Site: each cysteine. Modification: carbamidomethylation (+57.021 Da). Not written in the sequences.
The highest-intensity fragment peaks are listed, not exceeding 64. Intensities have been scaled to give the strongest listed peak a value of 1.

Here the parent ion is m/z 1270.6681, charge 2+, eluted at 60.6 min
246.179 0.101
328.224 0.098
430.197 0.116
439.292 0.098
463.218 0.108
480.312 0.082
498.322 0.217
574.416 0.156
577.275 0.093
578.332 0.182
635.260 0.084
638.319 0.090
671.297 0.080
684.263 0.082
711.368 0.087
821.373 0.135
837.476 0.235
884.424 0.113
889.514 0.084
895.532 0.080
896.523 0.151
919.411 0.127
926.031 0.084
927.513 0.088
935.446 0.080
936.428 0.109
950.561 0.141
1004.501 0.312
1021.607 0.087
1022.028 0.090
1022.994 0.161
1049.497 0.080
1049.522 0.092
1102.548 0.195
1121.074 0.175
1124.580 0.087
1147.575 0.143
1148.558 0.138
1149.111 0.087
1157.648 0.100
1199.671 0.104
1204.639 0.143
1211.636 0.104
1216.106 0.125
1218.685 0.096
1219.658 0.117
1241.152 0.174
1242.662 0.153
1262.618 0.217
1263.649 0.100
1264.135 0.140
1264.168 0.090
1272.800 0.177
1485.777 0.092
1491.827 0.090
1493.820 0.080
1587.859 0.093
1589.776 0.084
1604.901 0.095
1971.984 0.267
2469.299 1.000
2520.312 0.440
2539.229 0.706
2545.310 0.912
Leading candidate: AVNTSTDFVIQLDNAIKNSYVVK with an M+1 precursor
Match probability: 50%
Other possibilities: AVN[+0.9840]TSTDFVIQLDNAIKNSYVVK - 30%
Deamidation and a 13C precursor both add about 1 Da.
Neutral mass: 2539.322 Da (M+1 peak)
Fragment annotation (top candidate): {"y2": 246.179, "y7": 837.476, "y8": 950.561, "y9": 1021.607, "y13": 1491.827, "y14": 1604.901, "y16(2+)": 926.031, "b9": 935.446, "b15": 1589.776, "b21(2+)": 1147.575, "y3-17": 328.224, "y14-17": 1587.859, "b7-18": 671.297}

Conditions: This one is from Chryseobacterium nematophagum. The peptides result from digestion with trypsin. Run on timsTOF HT.